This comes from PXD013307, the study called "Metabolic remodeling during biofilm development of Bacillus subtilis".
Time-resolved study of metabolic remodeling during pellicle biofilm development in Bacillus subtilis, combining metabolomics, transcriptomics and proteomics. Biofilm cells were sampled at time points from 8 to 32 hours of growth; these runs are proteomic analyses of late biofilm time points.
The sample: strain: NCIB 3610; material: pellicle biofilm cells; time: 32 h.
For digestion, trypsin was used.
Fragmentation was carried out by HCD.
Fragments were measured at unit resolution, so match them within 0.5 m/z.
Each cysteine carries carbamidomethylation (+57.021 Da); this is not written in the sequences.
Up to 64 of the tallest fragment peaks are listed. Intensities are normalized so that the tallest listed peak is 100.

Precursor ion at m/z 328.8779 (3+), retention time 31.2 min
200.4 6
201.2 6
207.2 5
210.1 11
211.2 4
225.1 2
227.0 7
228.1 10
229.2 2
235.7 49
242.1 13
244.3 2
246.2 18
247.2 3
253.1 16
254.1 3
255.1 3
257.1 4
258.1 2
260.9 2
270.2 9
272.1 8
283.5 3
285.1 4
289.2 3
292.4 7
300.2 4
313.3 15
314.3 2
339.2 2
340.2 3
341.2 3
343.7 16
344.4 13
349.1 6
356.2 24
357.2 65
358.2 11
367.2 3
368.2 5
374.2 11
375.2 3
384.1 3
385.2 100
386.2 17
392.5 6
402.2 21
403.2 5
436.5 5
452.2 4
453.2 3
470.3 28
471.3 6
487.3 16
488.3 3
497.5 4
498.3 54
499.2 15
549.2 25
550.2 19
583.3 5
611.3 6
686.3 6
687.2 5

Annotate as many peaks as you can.
246.2 is y2, 374.2 is y3, 487.3 is y4, 270.2 is b2, 385.2 is b3, 498.3 is b4, 611.3 is b5, 228.1 is y2-H2O, 356.2 is y3-H2O, 253.1 is b2-NH3, 367.2 is b3-H2O, 242.1 is a2, 357.2 is a3, 470.3 is y4-NH3 or a4, 375.2 is y3 iso1, 386.2 is b3 iso1, 488.3 is y4 iso1, 499.2 is b4 iso1

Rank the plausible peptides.
LRDILQVK
Estimated confidence: secure, 98%

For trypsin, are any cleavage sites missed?
The peptide has 1, after R2.

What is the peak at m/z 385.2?
That's b3 at m/z 385.2, in other words the first 3 residues (LRD), charge 1+.

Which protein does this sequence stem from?
N-acetyl-S-hydroxy-L-cysteine reductase (cmoI, O34639), residues 43 to 50.

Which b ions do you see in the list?
b2, b3, b4 and b5.